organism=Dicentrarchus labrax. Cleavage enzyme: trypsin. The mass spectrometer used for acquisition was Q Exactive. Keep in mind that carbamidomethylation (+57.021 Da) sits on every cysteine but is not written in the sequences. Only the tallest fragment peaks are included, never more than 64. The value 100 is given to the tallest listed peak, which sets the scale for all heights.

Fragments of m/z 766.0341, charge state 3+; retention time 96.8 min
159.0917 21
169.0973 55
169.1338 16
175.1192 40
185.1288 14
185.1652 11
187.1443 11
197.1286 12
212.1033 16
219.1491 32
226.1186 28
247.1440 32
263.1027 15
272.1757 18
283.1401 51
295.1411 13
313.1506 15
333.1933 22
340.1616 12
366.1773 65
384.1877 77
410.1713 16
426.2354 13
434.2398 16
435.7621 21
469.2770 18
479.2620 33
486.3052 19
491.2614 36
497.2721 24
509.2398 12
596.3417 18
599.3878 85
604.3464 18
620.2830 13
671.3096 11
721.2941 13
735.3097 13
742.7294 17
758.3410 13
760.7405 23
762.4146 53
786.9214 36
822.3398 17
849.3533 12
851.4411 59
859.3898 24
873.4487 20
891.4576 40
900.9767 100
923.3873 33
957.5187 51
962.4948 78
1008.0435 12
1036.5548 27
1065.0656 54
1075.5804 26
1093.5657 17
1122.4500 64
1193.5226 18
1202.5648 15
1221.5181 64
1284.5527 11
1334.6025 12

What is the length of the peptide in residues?
Residues: 22.

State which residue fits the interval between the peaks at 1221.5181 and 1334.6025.
Spacing 113.0844 -> leucine or isoleucine (L/I), residue mass 113.0841.

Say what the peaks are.
immonium W = 159.09; b2 = 263.10; y2 = 333.19; y3 = 434.24; y4 = 491.26; y5 = 604.35; b6 = 721.29; y7 = 762.41; b8 = 849.35; y8-H2O = 873.45; y8 = 891.46; y9 = 962.49; y10 = 1075.58; b11 = 1122.45; a12 = 1193.52; b12 = 1221.52; b13 = 1334.60

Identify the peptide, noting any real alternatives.
FDYTGHGASEGVLAEGTIGTWK, probability 99%

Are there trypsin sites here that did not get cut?
Missed sites: 0.

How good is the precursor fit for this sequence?
Calculated m/z 766.0342 implies an error of -0.1 ppm.